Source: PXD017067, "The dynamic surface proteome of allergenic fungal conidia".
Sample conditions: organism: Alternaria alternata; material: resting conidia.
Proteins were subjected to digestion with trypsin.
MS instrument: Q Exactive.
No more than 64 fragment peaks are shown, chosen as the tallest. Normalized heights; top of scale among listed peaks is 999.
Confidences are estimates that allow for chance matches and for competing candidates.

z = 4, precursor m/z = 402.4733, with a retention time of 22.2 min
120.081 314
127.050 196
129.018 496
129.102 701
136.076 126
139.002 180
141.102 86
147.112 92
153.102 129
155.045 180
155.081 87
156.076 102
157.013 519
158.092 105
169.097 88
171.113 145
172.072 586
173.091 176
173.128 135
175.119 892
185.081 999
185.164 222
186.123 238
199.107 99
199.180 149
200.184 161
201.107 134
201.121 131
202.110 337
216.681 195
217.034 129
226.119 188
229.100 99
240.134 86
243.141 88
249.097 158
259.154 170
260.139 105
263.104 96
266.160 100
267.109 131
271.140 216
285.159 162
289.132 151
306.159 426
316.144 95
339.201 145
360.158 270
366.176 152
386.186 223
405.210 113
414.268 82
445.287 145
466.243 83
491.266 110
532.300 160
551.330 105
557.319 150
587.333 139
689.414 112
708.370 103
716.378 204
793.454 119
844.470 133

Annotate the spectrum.
y1 +R = 175.119 | y2 +M = 306.159 | y3++ +P = 202.110 | y5 +AI = 587.333 | y6 +E = 716.378 | y7 +K = 844.470 | y8++ +H = 491.266 | b2 +LG = 171.113 | b3 +N = 285.159 | y1-NH3 = 158.092 | y2-NH3 = 289.132 | y3-NH3 = 386.186 | b2-H2O = 153.102 | b13-NH3++ = 708.370 | int. GNV = 271.140 | int. HKEA = 466.243

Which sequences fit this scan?
LGNVLEHKEAIPMR, 99%

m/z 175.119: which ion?
What appears at m/z 175.119 is y1, namely the last residue (R), charge 1+.